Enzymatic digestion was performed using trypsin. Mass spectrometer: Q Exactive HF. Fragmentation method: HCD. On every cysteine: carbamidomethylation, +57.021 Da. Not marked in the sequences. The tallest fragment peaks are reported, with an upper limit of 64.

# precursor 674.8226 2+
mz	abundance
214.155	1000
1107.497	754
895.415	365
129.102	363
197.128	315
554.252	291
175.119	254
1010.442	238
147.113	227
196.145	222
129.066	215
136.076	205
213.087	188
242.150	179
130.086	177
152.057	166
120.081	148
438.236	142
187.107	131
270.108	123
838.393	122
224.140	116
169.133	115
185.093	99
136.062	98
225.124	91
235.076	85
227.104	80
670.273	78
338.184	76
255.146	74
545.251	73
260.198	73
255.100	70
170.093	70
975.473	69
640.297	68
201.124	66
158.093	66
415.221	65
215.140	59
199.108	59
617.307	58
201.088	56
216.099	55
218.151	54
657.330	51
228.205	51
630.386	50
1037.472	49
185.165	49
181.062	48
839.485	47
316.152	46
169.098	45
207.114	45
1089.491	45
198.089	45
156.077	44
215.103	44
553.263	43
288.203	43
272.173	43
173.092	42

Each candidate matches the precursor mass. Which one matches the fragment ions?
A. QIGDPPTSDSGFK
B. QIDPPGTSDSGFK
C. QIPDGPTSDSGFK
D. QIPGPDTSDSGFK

The answer is C. Matched ions (b and y): 8 for A, 8 for B, 10 for C and 8 for D.

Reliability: very high, 99%
Fragment ions:
120.08,immonium F
129.10,y1-18
130.09,y1-17
147.11,y1
185.09,int(PD-28)
199.11,int(PT)
213.09,int(PD)
214.16,a2
224.14,b2-18
225.12,b2-17
242.15,b2
270.11,int(PDG)
438.24,y4
545.25,y11-18^2+
553.26,y5
554.25,y11^2+
640.30,y6
838.39,y8
895.42,y9
1010.44,y10
1089.49,y11-18
1107.50,y11